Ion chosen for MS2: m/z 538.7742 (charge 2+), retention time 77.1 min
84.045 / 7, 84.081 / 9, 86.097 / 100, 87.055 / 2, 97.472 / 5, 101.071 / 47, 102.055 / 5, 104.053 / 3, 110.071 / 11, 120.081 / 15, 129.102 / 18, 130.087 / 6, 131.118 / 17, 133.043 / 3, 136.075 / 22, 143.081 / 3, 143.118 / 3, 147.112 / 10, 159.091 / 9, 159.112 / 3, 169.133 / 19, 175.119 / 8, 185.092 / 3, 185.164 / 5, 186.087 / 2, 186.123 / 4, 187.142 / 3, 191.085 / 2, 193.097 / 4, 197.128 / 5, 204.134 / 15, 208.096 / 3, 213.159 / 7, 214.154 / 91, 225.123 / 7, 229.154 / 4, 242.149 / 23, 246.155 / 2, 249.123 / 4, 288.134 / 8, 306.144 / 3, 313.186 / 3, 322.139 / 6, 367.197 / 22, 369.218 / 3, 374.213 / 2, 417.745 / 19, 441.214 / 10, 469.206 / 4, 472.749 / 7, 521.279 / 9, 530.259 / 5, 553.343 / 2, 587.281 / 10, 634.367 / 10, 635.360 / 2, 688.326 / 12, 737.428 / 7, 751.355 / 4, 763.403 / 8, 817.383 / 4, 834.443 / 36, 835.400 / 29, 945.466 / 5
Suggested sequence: [Carbamidomethyl]-AIFTGYYGK (confidence 70%); alternatively other (confidence 30%)
Observed mass: 1075.534 Da
Annotation:
84.045 / 7 = unassigned, 84.081 / 9 = imm(K-NH3), 86.097 / 100 = imm(L/I), 87.055 / 2 = unassigned, 97.472 / 5 = unassigned, 101.071 / 47 = a1, 102.055 / 5 = unassigned, 104.053 / 3 = unassigned, 110.071 / 11 = unassigned, 120.081 / 15 = imm(F), 129.102 / 18 = y1-H2O, 130.087 / 6 = y1-NH3, 131.118 / 17 = unassigned, 133.043 / 3 = unassigned, 136.075 / 22 = imm(Y), 143.081 / 3 = unassigned, 143.118 / 3 = unassigned, 147.112 / 10 = y1, 159.091 / 9 = unassigned, 159.112 / 3 = unassigned, 169.133 / 19 = unassigned, 175.119 / 8 = unassigned, 185.092 / 3 = unassigned, 185.164 / 5 = unassigned, 186.087 / 2 = unassigned, 186.123 / 4 = y2-H2O, 187.142 / 3 = unassigned, 191.085 / 2 = unassigned, 193.097 / 4 = unassigned, 197.128 / 5 = unassigned, 204.134 / 15 = y2, 208.096 / 3 = unassigned, 213.159 / 7 = unassigned, 214.154 / 91 = a2, 225.123 / 7 = unassigned, 229.154 / 4 = unassigned, 242.149 / 23 = b2, 246.155 / 2 = unassigned, 249.123 / 4 = int(FT), 288.134 / 8 = int(FTG-H2O), 306.144 / 3 = int(FTG), 313.186 / 3 = unassigned, 322.139 / 6 = int(TGY), 367.197 / 22 = y3, 369.218 / 3 = unassigned, 374.213 / 2 = unassigned, 417.745 / 19 = unassigned, 441.214 / 10 = unassigned, 469.206 / 4 = int(FTGY), 472.749 / 7 = unassigned, 521.279 / 9 = unassigned, 530.259 / 5 = y4, 553.343 / 2 = unassigned, 587.281 / 10 = y5, 634.367 / 10 = unassigned, 635.360 / 2 = unassigned, 688.326 / 12 = y6, 737.428 / 7 = unassigned, 751.355 / 4 = unassigned, 763.403 / 8 = unassigned, 817.383 / 4 = y7-H2O, 834.443 / 36 = unassigned, 835.400 / 29 = y7, 945.466 / 5 = unassigned

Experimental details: Biological source: Mus musculus. Conditions of this sample: genotype: wild type. Digestion of the proteins employed trypsin. Fragmentation was carried out by HCD, with Q Exactive Plus as the instrument.